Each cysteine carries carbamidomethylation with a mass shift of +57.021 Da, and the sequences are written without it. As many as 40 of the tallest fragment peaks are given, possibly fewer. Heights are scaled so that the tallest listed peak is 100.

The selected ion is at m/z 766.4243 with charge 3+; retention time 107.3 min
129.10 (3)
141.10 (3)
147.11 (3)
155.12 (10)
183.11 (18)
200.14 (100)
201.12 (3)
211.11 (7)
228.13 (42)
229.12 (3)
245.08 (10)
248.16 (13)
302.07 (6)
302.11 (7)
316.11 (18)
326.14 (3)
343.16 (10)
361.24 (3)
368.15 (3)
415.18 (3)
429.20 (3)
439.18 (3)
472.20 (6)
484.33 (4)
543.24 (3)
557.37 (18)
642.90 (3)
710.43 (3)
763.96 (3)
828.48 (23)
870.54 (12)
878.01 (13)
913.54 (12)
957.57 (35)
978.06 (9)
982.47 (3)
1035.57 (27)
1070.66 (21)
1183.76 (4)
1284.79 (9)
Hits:
- NLDEAVEELTLISGQKPVITK | high
Matched intensity: 90%; Bond coverage: 14 of 20; Organism: Liquorilactobacillus hordei; Neutral mass: 2296.251 Da; Residues the ladder does not order: N1-L2, E8-L9, T10-L11, G14-K16, P17-V18
Fragment annotation: 129.10: y1-H2O; 147.11: y1; 183.11: internal IS-H2O; 200.14: a2; 201.12: internal IS; 211.11: b2-NH3; 228.13: b2; 229.12: internal LD; 245.08: internal DE; 248.16: y2; 316.11: internal DEA; 326.14: b3-NH3; 343.16: b3; 361.24: y3; 429.20: internal LDEA; 472.20: b4; 543.24: b5; 557.37: y5; 642.90: y12^2; 763.96: y14^2; 828.48: y15^2; 870.54: y8; 878.01: y16^2; 913.54: y17^2; 957.57: y9; 978.06: y18^2; 1035.57: y19^2; 1070.66: y10; 1284.79: y12

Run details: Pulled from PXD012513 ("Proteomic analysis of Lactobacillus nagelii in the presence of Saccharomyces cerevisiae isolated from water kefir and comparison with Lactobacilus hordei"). Experimental condition: organism: Liquorilactobacillus hordei; strain: TMW 1.1822; material: whole culture cells; treatment: none (single culture); time: 10 hour; medium: water kefir medium. Protein digestion was performed with trypsin. Instrument = Q Exactive HF; fragmentation = HCD.